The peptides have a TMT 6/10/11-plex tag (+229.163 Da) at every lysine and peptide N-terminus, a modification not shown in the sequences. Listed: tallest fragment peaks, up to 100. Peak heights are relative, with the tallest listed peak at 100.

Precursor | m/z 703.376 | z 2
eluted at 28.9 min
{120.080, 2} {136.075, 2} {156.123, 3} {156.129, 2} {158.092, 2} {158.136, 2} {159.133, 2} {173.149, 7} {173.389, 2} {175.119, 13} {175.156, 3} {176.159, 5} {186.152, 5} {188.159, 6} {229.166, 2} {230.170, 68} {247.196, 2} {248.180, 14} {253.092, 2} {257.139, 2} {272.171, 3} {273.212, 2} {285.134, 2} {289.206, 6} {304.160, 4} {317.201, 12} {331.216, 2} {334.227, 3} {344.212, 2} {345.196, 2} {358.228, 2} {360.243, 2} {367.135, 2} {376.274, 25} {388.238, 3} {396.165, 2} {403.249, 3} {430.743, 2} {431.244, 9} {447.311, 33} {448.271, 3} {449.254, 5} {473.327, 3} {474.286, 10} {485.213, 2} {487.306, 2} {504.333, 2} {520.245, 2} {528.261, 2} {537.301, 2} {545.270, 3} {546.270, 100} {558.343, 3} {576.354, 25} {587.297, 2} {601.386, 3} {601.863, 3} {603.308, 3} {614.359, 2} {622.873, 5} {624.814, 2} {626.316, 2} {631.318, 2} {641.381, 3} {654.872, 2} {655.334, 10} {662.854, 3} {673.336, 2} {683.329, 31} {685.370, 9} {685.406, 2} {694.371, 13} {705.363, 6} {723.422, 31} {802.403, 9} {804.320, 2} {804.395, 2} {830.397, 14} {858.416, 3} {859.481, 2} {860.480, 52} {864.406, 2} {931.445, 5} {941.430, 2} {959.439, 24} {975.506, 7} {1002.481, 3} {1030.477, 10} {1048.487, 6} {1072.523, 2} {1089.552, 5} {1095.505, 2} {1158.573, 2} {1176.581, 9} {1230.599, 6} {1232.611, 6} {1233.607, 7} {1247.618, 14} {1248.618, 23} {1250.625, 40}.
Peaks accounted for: y1 (376.27); y2 (447.31); y3 (576.35); y4 (723.42); y5 (860.48); y5++ (430.74); y6 (975.51); y7 (1089.55); b1 (317.20); b2 (431.24); b3 (546.27); b4 (683.33); b5 (830.40); b6 (959.44); b7 (1030.48); y3-H2O (558.34); y7-NH3 (1072.52); b3-H2O (528.26); b6-H2O (941.43); a1 (289.21); a2 (403.25); a4 (655.33); a5 (802.40); a6 (931.45); a7 (1002.48); p-H2O++ (694.37); internal DH (253.09); internal HF-CO (257.14); internal HF (285.13); internal NDH (367.14); internal HFEA (485.21); imm F (120.08); intact tag (230.17)
Call: SNDHFEAK
Conf.: 99%
Also possible: none close
PTMs: only the fixed ones | Elemental formula: C56[13C]8H98N14[15N]2O19 | Backbone bonds with an ion: 7 of 7 | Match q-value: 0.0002 | Protein's organism: Drosophila melanogaster | Residues the ladder does not order: none

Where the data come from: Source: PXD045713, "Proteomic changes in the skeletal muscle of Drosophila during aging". Source species: Drosophila melanogaster. Recorded for this sample: run type: fraction series; strain: w1118; material: thorax (skeletal muscle), male; mixed conditions: age 1 week and 8 weeks; fraction: 5. The protease here was trypsin. Instrument: Orbitrap Fusion, HCD.